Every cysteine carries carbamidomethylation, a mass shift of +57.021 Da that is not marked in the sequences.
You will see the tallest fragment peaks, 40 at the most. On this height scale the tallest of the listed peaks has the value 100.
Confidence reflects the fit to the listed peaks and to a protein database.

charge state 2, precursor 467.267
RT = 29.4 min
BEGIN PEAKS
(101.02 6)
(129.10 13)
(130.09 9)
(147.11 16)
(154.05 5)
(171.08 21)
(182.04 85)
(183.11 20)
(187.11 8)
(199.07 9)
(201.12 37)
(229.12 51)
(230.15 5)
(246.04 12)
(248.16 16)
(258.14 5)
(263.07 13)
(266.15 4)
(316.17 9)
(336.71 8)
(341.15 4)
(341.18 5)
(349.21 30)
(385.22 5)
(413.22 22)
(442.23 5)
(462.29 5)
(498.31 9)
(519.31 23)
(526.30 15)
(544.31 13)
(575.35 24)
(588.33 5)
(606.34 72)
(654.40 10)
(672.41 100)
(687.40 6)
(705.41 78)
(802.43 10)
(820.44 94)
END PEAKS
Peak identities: {"820.44": "y8", "705.41": "y7", "606.34": "y6", "229.12": "b2", "201.12": "a2", "349.21": "y3", "519.31": "y5", "248.16": "y2", "147.11": "y1", "129.10": "y1-H2O", "802.43": "y8-H2O", "130.09": "y1-NH3", "187.11": "VS internal", "687.40": "y7-H2O", "588.33": "y6-H2O", "462.29": "y4", "258.14": "SGL internal", "230.15": "y2-H2O"}
Likeliest peptide: IN[+0.9840]VSGLTTK
Certainty: very strong
PTMs: deamidation on N2 | Calculated monoisotopic mass: 932.5179 Da | Bond coverage: 8 of 8 | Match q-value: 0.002 | Source protein: Aspartate aminotransferase, cytoplasmic (GOT1, P17174) | Measured neutral mass: 932.519 Da | Residues the ladder does not order: none

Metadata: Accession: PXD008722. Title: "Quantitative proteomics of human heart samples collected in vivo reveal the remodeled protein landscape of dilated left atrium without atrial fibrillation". The sample was sourced from Homo sapiens. Sample conditions: material: right atrium biopsy; clinical group: mitral valve regurgitation; fraction: 1. Digestion protease: trypsin. MS2 spectra: HCD, acquired on Q Exactive.